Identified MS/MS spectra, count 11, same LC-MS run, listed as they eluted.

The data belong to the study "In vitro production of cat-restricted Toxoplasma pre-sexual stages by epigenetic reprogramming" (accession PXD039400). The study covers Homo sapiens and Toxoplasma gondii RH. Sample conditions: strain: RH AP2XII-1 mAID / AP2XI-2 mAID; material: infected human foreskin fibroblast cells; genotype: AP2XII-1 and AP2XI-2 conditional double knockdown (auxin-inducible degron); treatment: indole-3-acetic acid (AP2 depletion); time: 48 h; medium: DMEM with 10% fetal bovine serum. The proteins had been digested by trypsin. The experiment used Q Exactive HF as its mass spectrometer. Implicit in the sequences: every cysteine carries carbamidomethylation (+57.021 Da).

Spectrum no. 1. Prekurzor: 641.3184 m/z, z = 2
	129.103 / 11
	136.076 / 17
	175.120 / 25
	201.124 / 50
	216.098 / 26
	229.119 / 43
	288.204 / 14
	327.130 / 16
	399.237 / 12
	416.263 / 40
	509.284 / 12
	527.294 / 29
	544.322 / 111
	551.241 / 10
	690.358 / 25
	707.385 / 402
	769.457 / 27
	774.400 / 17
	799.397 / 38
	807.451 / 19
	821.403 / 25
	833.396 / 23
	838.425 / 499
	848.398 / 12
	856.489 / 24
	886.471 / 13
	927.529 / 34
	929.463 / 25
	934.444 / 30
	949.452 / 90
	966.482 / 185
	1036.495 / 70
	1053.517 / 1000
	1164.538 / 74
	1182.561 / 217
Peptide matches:
1) VESQMYQQLR 0.99
Fragment assignments:
	129.103 / 11 ?
	136.076 / 17 imm. Y
	175.120 / 25 y1
	201.124 / 50 a2
	216.098 / 26 internal SQ
	229.119 / 43 b2
	288.204 / 14 y2
	327.130 / 16 ?
	399.237 / 12 y3-NH3
	416.263 / 40 y3
	509.284 / 12 ?
	527.294 / 29 y4-NH3
	544.322 / 111 y4
	551.241 / 10 ?
	690.358 / 25 y5-NH3
	707.385 / 402 y5
	769.457 / 27 ?
	774.400 / 17 ?
	799.397 / 38 ?
	807.451 / 19 ?
	821.403 / 25 y6-NH3
	833.396 / 23 ?
	838.425 / 499 y6
	848.398 / 12 ?
	856.489 / 24 ?
	886.471 / 13 ?
	927.529 / 34 ?
	929.463 / 25 ?
	934.444 / 30 ?
	949.452 / 90 y7-NH3
	966.482 / 185 y7
	1036.495 / 70 y8-NH3
	1053.517 / 1000 y8
	1164.538 / 74 ?
	1182.561 / 217 y9

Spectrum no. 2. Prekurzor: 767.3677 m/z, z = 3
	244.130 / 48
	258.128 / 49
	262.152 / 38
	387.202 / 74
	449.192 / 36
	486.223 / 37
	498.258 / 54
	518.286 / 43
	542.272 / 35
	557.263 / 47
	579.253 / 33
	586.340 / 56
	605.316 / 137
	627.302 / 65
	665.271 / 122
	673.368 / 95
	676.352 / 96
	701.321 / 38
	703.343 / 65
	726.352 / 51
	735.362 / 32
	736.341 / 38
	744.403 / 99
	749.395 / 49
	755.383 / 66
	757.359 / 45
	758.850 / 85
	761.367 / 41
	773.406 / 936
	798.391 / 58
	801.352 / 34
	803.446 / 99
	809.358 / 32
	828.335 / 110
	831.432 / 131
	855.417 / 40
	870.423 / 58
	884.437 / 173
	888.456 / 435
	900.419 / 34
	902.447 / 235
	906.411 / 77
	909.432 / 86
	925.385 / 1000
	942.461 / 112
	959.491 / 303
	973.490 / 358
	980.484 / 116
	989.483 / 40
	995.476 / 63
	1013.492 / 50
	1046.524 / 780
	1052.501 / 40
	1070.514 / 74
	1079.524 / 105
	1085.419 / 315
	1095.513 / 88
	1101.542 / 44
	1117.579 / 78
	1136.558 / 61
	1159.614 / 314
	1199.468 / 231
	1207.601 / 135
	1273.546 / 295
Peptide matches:
1) LGAPATSEAGSAGEQAEPASLEEK 0.99
Fragment assignments:
	244.130 / 48 ?
	258.128 / 49 ?
	262.152 / 38 ?
	387.202 / 74 y7^2
	449.192 / 36 ?
	486.223 / 37 internal PATSE
	498.258 / 54 internal PASLE
	518.286 / 43 y4
	542.272 / 35 y10-H2O^2
	557.263 / 47 ?
	579.253 / 33 ?
	586.340 / 56 ?
	605.316 / 137 y5
	627.302 / 65 internal PASLEE
	665.271 / 122 ?
	673.368 / 95 ?
	676.352 / 96 y6
	701.321 / 38 ?
	703.343 / 65 ?
	726.352 / 51 ?
	735.362 / 32 ?
	736.341 / 38 ?
	744.403 / 99 ?
	749.395 / 49 ?
	755.383 / 66 y7-H2O
	757.359 / 45 ?
	758.850 / 85 ?
	761.367 / 41 p-H2O^3
	773.406 / 936 y7
	798.391 / 58 b9
	801.352 / 34 ?
	803.446 / 99 ?
	809.358 / 32 ?
	828.335 / 110 ?
	831.432 / 131 ?
	855.417 / 40 b10
	870.423 / 58 ?
	884.437 / 173 y8-H2O
	888.456 / 435 ?
	900.419 / 34 ?
	902.447 / 235 y8
	906.411 / 77 ?
	909.432 / 86 ?
	925.385 / 1000 ?
	942.461 / 112 b11
	959.491 / 303 ?
	973.490 / 358 y9
	980.484 / 116 ?
	989.483 / 40 ?
	995.476 / 63 b12-H2O
	1013.492 / 50 b12
	1046.524 / 780 ?
	1052.501 / 40 b13-H2O
	1070.514 / 74 b13
	1079.524 / 105 ?
	1085.419 / 315 ?
	1095.513 / 88 ?
	1101.542 / 44 y10
	1117.579 / 78 ?
	1136.558 / 61 ?
	1159.614 / 314 ?
	1199.468 / 231 ?
	1207.601 / 135 ?
	1273.546 / 295 ?

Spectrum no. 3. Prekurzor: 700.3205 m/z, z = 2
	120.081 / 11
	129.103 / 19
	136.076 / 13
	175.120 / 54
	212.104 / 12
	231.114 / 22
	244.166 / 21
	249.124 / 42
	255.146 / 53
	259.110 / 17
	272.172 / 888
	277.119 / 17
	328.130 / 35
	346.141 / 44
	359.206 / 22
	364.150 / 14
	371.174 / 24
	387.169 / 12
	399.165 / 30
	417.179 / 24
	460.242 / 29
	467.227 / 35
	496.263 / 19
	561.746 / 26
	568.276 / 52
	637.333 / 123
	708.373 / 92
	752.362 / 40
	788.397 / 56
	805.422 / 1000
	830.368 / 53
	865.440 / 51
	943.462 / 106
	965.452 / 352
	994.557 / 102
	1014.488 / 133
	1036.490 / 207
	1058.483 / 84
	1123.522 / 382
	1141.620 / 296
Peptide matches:
1) EFSACPAGLYER 0.99
Fragment assignments:
	120.081 / 11 imm. F
	129.103 / 19 ?
	136.076 / 13 imm. Y
	175.120 / 54 y1
	212.104 / 12 ?
	231.114 / 22 ?
	244.166 / 21 ?
	249.124 / 42 a2
	255.146 / 53 ?
	259.110 / 17 b2-H2O
	272.172 / 888 ?
	277.119 / 17 b2
	328.130 / 35 ?
	346.141 / 44 b3-H2O
	359.206 / 22 ?
	364.150 / 14 b3
	371.174 / 24 ?
	387.169 / 12 ?
	399.165 / 30 ?
	417.179 / 24 b4-H2O
	460.242 / 29 ?
	467.227 / 35 y3
	496.263 / 19 ?
	561.746 / 26 ?
	568.276 / 52 ?
	637.333 / 123 y5
	708.373 / 92 y6
	752.362 / 40 ?
	788.397 / 56 y7-NH3
	805.422 / 1000 y7
	830.368 / 53 ?
	865.440 / 51 ?
	943.462 / 106 ?
	965.452 / 352 y8
	994.557 / 102 ?
	1014.488 / 133 ?
	1036.490 / 207 y9
	1058.483 / 84 ?
	1123.522 / 382 y10
	1141.620 / 296 ?

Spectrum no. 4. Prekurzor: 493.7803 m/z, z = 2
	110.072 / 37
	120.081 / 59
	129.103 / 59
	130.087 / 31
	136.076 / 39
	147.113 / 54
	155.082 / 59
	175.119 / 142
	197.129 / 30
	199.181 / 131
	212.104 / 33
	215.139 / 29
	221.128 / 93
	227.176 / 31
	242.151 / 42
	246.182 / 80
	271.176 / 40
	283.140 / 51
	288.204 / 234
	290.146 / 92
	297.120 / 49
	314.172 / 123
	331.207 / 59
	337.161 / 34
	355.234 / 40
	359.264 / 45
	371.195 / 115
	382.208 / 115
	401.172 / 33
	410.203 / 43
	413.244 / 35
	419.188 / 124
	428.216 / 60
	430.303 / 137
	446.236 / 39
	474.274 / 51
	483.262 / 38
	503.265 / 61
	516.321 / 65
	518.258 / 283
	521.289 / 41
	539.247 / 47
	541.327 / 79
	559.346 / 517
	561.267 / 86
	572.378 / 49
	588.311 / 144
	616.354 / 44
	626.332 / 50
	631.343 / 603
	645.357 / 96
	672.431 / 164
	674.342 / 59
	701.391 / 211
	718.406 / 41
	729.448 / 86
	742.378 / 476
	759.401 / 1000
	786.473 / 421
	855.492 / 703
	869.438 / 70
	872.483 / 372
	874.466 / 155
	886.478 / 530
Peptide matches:
1) EAGGIEALVK 0.99
Fragment assignments:
	110.072 / 37 ?
	120.081 / 59 ?
	129.103 / 59 y1-H2O
	130.087 / 31 y1-NH3
	136.076 / 39 ?
	147.113 / 54 y1
	155.082 / 59 ?
	175.119 / 142 ?
	197.129 / 30 ?
	199.181 / 131 ?
	212.104 / 33 ?
	215.139 / 29 ?
	221.128 / 93 ?
	227.176 / 31 ?
	242.151 / 42 ?
	246.182 / 80 y2
	271.176 / 40 ?
	283.140 / 51 ?
	288.204 / 234 ?
	290.146 / 92 ?
	297.120 / 49 b4-H2O
	314.172 / 123 internal IEA
	331.207 / 59 ?
	337.161 / 34 ?
	355.234 / 40 ?
	359.264 / 45 y3
	371.195 / 115 internal GIEA
	382.208 / 115 ?
	401.172 / 33 ?
	410.203 / 43 b5-H2O
	413.244 / 35 ?
	419.188 / 124 ?
	428.216 / 60 b5
	430.303 / 137 y4
	446.236 / 39 ?
	474.274 / 51 ?
	483.262 / 38 ?
	503.265 / 61 ?
	516.321 / 65 ?
	518.258 / 283 ?
	521.289 / 41 ?
	539.247 / 47 b6-H2O
	541.327 / 79 ?
	559.346 / 517 y5
	561.267 / 86 ?
	572.378 / 49 ?
	588.311 / 144 ?
	616.354 / 44 ?
	626.332 / 50 ?
	631.343 / 603 ?
	645.357 / 96 ?
	672.431 / 164 y6
	674.342 / 59 ?
	701.391 / 211 ?
	718.406 / 41 ?
	729.448 / 86 y7
	742.378 / 476 ?
	759.401 / 1000 ?
	786.473 / 421 y8
	855.492 / 703 ?
	869.438 / 70 ?
	872.483 / 372 ?
	874.466 / 155 ?
	886.478 / 530 ?
Looks chimeric with: LLQLVEDR [z=2] - 175.12 [y1] | 227.18 [b2] | 290.15 [y2] | 355.23 [b3] | 419.19 [y3] | 518.26 [y4] | 631.34 [y5] | 759.40 [y6] | 872.48 [y7]

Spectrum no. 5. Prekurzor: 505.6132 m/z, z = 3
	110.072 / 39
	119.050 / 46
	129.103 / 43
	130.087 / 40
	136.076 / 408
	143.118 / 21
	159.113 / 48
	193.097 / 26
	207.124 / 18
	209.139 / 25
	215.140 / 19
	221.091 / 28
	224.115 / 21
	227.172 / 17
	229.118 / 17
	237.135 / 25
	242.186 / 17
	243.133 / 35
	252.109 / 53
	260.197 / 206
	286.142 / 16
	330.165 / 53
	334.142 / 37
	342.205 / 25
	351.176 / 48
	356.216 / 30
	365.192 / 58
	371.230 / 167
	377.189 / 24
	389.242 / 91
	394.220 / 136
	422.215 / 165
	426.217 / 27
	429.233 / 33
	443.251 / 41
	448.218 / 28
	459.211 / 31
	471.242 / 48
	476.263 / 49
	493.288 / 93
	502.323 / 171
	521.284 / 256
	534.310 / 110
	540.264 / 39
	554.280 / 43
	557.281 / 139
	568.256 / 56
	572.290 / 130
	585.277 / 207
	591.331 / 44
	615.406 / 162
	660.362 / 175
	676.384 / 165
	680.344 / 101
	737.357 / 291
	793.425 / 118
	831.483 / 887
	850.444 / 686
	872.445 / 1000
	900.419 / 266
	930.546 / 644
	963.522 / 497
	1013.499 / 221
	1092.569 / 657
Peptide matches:
1) YGINHVTDLIEIK 0.99
Fragment assignments:
	110.072 / 39 imm. H
	119.050 / 46 ?
	129.103 / 43 y1-H2O
	130.087 / 40 y1-NH3
	136.076 / 408 imm. Y
	143.118 / 21 ?
	159.113 / 48 ?
	193.097 / 26 a2
	207.124 / 18 ?
	209.139 / 25 internal HV-CO
	215.140 / 19 internal IE-CO
	221.091 / 28 b2
	224.115 / 21 internal NH-CO
	227.172 / 17 ?
	229.118 / 17 internal DL
	237.135 / 25 internal HV
	242.186 / 17 y2-H2O
	243.133 / 35 internal IE
	252.109 / 53 internal NH
	260.197 / 206 y2
	286.142 / 16 ?
	330.165 / 53 internal TDL
	334.142 / 37 ?
	342.205 / 25 ?
	351.176 / 48 internal NHV
	356.216 / 30 internal LIE
	365.192 / 58 internal INH
	371.230 / 167 y3-H2O
	377.189 / 24 ?
	389.242 / 91 y3
	394.220 / 136 ?
	422.215 / 165 internal GINH
	426.217 / 27 ?
	429.233 / 33 internal VTDL
	443.251 / 41 internal TDLI
	448.218 / 28 b4
	459.211 / 31 ?
	471.242 / 48 internal DLIE
	476.263 / 49 ?
	493.288 / 93 ?
	502.323 / 171 y4
	521.284 / 256 ?
	534.310 / 110 y9^2
	540.264 / 39 ?
	554.280 / 43 ?
	557.281 / 139 a5
	568.256 / 56 b5-NH3
	572.290 / 130 ?
	585.277 / 207 b5
	591.331 / 44 y10^2
	615.406 / 162 y5
	660.362 / 175 ?
	676.384 / 165 y12^2
	680.344 / 101 ?
	737.357 / 291 ?
	793.425 / 118 ?
	831.483 / 887 y7
	850.444 / 686 ?
	872.445 / 1000 ?
	900.419 / 266 b8
	930.546 / 644 y8
	963.522 / 497 ?
	1013.499 / 221 b9
	1092.569 / 657 ?

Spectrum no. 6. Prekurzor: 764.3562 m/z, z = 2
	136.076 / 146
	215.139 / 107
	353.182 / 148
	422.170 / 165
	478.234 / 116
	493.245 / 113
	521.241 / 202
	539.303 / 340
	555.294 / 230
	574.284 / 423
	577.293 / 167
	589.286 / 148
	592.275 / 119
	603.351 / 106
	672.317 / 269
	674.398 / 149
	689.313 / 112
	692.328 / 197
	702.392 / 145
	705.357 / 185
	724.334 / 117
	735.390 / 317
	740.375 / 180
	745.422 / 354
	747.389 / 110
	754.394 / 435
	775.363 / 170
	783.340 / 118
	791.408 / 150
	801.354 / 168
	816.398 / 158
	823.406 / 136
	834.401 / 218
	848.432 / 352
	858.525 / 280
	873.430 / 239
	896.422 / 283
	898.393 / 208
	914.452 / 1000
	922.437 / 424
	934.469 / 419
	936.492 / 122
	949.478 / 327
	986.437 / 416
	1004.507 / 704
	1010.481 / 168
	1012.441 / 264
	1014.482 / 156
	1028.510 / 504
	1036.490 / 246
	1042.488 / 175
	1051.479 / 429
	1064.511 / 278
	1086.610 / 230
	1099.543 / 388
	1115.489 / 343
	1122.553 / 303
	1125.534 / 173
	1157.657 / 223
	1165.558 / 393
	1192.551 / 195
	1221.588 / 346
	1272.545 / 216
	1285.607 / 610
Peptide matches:
1) ELGLEFM[Oxidation]DVEAMK 0.90
Fragment assignments:
	136.076 / 146 ?
	215.139 / 107 a2
	353.182 / 148 ?
	422.170 / 165 ?
	478.234 / 116 y4
	493.245 / 113 ?
	521.241 / 202 ?
	539.303 / 340 ?
	555.294 / 230 ?
	574.284 / 423 ?
	577.293 / 167 y5
	589.286 / 148 ?
	592.275 / 119 ?
	603.351 / 106 ?
	672.317 / 269 ?
	674.398 / 149 ?
	689.313 / 112 ?
	692.328 / 197 y6
	702.392 / 145 ?
	705.357 / 185 ?
	724.334 / 117 ?
	735.390 / 317 ?
	740.375 / 180 ?
	745.422 / 354 ?
	747.389 / 110 ?
	754.394 / 435 ?
	775.363 / 170 y7-CH4SO
	783.340 / 118 ?
	791.408 / 150 ?
	801.354 / 168 ?
	816.398 / 158 ?
	823.406 / 136 ?
	834.401 / 218 ?
	848.432 / 352 ?
	858.525 / 280 ?
	873.430 / 239 ?
	896.422 / 283 ?
	898.393 / 208 ?
	914.452 / 1000 ?
	922.437 / 424 y8-CH4SO
	934.469 / 419 ?
	936.492 / 122 ?
	949.478 / 327 ?
	986.437 / 416 y8
	1004.507 / 704 ?
	1010.481 / 168 ?
	1012.441 / 264 ?
	1014.482 / 156 ?
	1028.510 / 504 ?
	1036.490 / 246 ?
	1042.488 / 175 ?
	1051.479 / 429 y9-CH4SO
	1064.511 / 278 ?
	1086.610 / 230 ?
	1099.543 / 388 ?
	1115.489 / 343 y9
	1122.553 / 303 ?
	1125.534 / 173 ?
	1157.657 / 223 ?
	1165.558 / 393 ?
	1192.551 / 195 ?
	1221.588 / 346 y11-CH4SO
	1272.545 / 216 ?
	1285.607 / 610 ?

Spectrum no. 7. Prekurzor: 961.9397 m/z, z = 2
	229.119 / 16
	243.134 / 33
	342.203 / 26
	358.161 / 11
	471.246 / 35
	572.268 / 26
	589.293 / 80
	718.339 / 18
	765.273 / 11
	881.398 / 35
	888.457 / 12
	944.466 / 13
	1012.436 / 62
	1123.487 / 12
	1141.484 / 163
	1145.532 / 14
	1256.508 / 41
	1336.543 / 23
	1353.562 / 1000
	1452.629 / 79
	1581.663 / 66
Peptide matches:
1) LEVEVPDEMYEPWMR 0.99
Fragment assignments:
	229.119 / 16 internal EV
	243.134 / 33 b2
	342.203 / 26 b3
	358.161 / 11 internal EVE
	471.246 / 35 b4
	572.268 / 26 y4-NH3
	589.293 / 80 y4
	718.339 / 18 y5
	765.273 / 11 internal PDEMYE
	881.398 / 35 y6
	888.457 / 12 ?
	944.466 / 13 ?
	1012.436 / 62 y7
	1123.487 / 12 ?
	1141.484 / 163 y8
	1145.532 / 14 ?
	1256.508 / 41 y9
	1336.543 / 23 y10-NH3
	1353.562 / 1000 y10
	1452.629 / 79 y11
	1581.663 / 66 y12

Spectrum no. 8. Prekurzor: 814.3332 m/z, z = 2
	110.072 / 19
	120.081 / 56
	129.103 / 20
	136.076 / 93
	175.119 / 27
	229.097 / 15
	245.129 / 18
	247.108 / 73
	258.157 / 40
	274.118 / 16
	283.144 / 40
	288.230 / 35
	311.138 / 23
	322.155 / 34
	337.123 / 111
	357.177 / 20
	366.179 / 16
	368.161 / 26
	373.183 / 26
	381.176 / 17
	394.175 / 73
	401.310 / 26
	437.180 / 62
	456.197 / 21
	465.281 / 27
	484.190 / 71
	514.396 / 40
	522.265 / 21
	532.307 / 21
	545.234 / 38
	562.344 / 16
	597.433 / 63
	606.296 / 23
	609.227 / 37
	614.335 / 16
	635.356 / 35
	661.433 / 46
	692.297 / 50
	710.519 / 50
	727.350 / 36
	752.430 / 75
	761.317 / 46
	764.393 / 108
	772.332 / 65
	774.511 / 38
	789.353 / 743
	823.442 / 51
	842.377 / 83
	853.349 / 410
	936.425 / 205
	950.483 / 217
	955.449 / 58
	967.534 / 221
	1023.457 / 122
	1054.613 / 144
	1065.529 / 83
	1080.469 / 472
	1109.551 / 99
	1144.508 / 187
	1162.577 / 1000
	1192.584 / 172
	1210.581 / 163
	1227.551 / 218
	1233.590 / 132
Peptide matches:
1) [Acetyl]-MYFGSFPFGDDM[Oxidation]R 0.90
Fragment assignments:
	110.072 / 19 ?
	120.081 / 56 imm. F
	129.103 / 20 ?
	136.076 / 93 imm. Y
	175.119 / 27 y1
	229.097 / 15 ?
	245.129 / 18 ?
	247.108 / 73 ?
	258.157 / 40 y2-CH4SO
	274.118 / 16 ?
	283.144 / 40 ?
	288.230 / 35 ?
	311.138 / 23 ?
	322.155 / 34 y2
	337.123 / 111 b2
	357.177 / 20 ?
	366.179 / 16 ?
	368.161 / 26 ?
	373.183 / 26 y3-CH4SO
	381.176 / 17 ?
	394.175 / 73 ?
	401.310 / 26 ?
	437.180 / 62 y3
	456.197 / 21 a3
	465.281 / 27 ?
	484.190 / 71 b3
	514.396 / 40 ?
	522.265 / 21 ?
	532.307 / 21 ?
	545.234 / 38 y5-CH4SO
	562.344 / 16 ?
	597.433 / 63 ?
	606.296 / 23 ?
	609.227 / 37 y5
	614.335 / 16 ?
	635.356 / 35 ?
	661.433 / 46 ?
	692.297 / 50 y6-CH4SO
	710.519 / 50 ?
	727.350 / 36 ?
	752.430 / 75 ?
	761.317 / 46 ?
	764.393 / 108 ?
	772.332 / 65 ?
	774.511 / 38 ?
	789.353 / 743 y7-CH4SO
	823.442 / 51 ?
	842.377 / 83 ?
	853.349 / 410 y7
	936.425 / 205 y8-CH4SO
	950.483 / 217 ?
	955.449 / 58 ?
	967.534 / 221 ?
	1023.457 / 122 y9-CH4SO
	1054.613 / 144 ?
	1065.529 / 83 ?
	1080.469 / 472 y10-CH4SO
	1109.551 / 99 ?
	1144.508 / 187 ?
	1162.577 / 1000 ?
	1192.584 / 172 ?
	1210.581 / 163 ?
	1227.551 / 218 y11-CH4SO
	1233.590 / 132 ?

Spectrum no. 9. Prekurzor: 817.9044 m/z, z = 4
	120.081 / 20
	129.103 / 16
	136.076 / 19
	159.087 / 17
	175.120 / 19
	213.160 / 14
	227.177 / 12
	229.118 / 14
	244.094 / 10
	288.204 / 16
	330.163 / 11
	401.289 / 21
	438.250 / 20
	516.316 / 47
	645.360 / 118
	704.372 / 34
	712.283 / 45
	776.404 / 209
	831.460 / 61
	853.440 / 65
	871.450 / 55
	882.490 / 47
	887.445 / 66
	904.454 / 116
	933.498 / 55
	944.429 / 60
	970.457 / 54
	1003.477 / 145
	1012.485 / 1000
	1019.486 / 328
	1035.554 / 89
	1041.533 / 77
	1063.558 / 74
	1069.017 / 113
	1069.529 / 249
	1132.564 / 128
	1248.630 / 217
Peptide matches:
1) TGTQEEKPVSAARPPETEDILDQMEDLLR 0.90
Fragment assignments:
	120.081 / 20 ?
	129.103 / 16 ?
	136.076 / 19 ?
	159.087 / 17 ?
	175.120 / 19 y1
	213.160 / 14 ?
	227.177 / 12 internal IL
	229.118 / 14 internal DI
	244.094 / 10 internal DQ
	288.204 / 16 y2
	330.163 / 11 ?
	401.289 / 21 y3
	438.250 / 20 ?
	516.316 / 47 y4
	645.360 / 118 y5
	704.372 / 34 ?
	712.283 / 45 ?
	776.404 / 209 y6
	831.460 / 61 ?
	853.440 / 65 ?
	871.450 / 55 ?
	882.490 / 47 ?
	887.445 / 66 ?
	904.454 / 116 y7
	933.498 / 55 ?
	944.429 / 60 ?
	970.457 / 54 ?
	1003.477 / 145 b19-H2O^2
	1012.485 / 1000 b19^2
	1019.486 / 328 y8
	1035.554 / 89 ?
	1041.533 / 77 ?
	1063.558 / 74 ?
	1069.017 / 113 b20^2
	1069.529 / 249 ?
	1132.564 / 128 y9
	1248.630 / 217 ?

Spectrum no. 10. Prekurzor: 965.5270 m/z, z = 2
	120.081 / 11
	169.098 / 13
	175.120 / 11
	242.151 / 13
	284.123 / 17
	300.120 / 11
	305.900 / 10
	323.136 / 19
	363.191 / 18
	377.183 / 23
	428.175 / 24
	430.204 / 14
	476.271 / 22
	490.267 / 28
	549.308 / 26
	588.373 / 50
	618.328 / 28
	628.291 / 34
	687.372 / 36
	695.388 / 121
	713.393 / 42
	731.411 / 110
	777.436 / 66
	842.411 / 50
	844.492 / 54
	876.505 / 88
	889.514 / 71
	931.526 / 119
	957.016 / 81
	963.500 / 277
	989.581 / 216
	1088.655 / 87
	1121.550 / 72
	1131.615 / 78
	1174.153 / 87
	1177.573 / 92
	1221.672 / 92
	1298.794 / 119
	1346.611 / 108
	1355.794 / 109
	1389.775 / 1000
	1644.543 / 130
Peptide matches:
1) QSTEEGPLVLVTTVLSEK 0.90
Fragment assignments:
	120.081 / 11 ?
	169.098 / 13 ?
	175.120 / 11 ?
	242.151 / 13 ?
	284.123 / 17 internal EGP
	300.120 / 11 b3-NH3
	305.900 / 10 ?
	323.136 / 19 ?
	363.191 / 18 y3
	377.183 / 23 ?
	428.175 / 24 b4-H2O
	430.204 / 14 ?
	476.271 / 22 y4
	490.267 / 28 ?
	549.308 / 26 ?
	588.373 / 50 ?
	618.328 / 28 ?
	628.291 / 34 ?
	687.372 / 36 ?
	695.388 / 121 ?
	713.393 / 42 ?
	731.411 / 110 ?
	777.436 / 66 y7
	842.411 / 50 ?
	844.492 / 54 ?
	876.505 / 88 y8
	889.514 / 71 ?
	931.526 / 119 ?
	957.016 / 81 p-NH3^2
	963.500 / 277 ?
	989.581 / 216 y9
	1088.655 / 87 y10
	1121.550 / 72 ?
	1131.615 / 78 ?
	1174.153 / 87 ?
	1177.573 / 92 ?
	1221.672 / 92 ?
	1298.794 / 119 y12
	1346.611 / 108 ?
	1355.794 / 109 ?
	1389.775 / 1000 ?
	1644.543 / 130 ?

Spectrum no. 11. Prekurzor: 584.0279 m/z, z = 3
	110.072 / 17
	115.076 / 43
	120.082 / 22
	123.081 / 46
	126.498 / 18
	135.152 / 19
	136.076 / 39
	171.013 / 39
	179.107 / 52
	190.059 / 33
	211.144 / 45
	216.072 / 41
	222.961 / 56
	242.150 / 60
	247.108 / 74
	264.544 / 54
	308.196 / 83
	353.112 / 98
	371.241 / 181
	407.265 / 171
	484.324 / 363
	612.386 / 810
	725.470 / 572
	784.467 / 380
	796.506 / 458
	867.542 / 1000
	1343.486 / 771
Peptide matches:
1) YTLPPLVVAALQLVPR 0.90
Fragment assignments:
	110.072 / 17 ?
	115.076 / 43 ?
	120.082 / 22 ?
	123.081 / 46 ?
	126.498 / 18 ?
	135.152 / 19 ?
	136.076 / 39 imm. Y
	171.013 / 39 ?
	179.107 / 52 ?
	190.059 / 33 ?
	211.144 / 45 internal LP
	216.072 / 41 ?
	222.961 / 56 ?
	242.150 / 60 internal LQ
	247.108 / 74 b2-H2O
	264.544 / 54 ?
	308.196 / 83 internal LPP
	353.112 / 98 ?
	371.241 / 181 y3
	407.265 / 171 internal PPLV
	484.324 / 363 y4
	612.386 / 810 y5
	725.470 / 572 y6
	784.467 / 380 b7
	796.506 / 458 y7
	867.542 / 1000 y8
	1343.486 / 771 ?